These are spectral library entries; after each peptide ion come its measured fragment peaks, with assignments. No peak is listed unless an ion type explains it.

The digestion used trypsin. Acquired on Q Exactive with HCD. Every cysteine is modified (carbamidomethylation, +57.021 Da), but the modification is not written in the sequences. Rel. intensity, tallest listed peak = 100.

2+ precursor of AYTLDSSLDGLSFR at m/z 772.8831
mz 120.081 intensity 38 ann Imm-F
mz 136.076 intensity 94 ann Imm-Y
mz 158.093 intensity 9 ann y_1-NH3
mz 171.113 intensity 11 ann internal-GL
mz 173.129 intensity 10 ann internal-SL-CO
mz 175.120 intensity 24 ann y_1
mz 183.114 intensity 10 ann internal-SL-H2O
mz 187.145 intensity 63 ann internal-TL-CO
mz 197.129 intensity 11 ann internal-TL-H2O
mz 201.124 intensity 14 ann internal-SL
mz 207.113 intensity 91 ann a_2
mz 215.140 intensity 31 ann internal-TL
mz 235.108 intensity 59 ann b_2
mz 247.109 intensity 11 ann internal-YT-H2O
mz 258.145 intensity 11 ann internal-GLS
mz 265.121 intensity 8 ann internal-YT
mz 312.158 intensity 8 ann internal-TLD-H2O
mz 316.152 intensity 10 ann internal-LDS
mz 318.146 intensity 50 ann b_3-H2O
mz 330.166 intensity 15 ann internal-TLD
mz 336.156 intensity 56 ann b_3
mz 409.221 intensity 31 ann y_3
mz 431.231 intensity 13 ann b_4-H2O
mz 579.326 intensity 81 ann y_5
mz 694.355 intensity 49 ann y_6
mz 807.442 intensity 29 ann y_7
mz 894.469 intensity 36 ann y_8
mz 963.496 intensity 8 ann y_9-H2O
mz 981.504 intensity 83 ann y_9
mz 1096.530 intensity 100 ann y_10
mz 1209.614 intensity 29 ann y_11
mz 1310.656 intensity 23 ann y_12
Confidence: 99%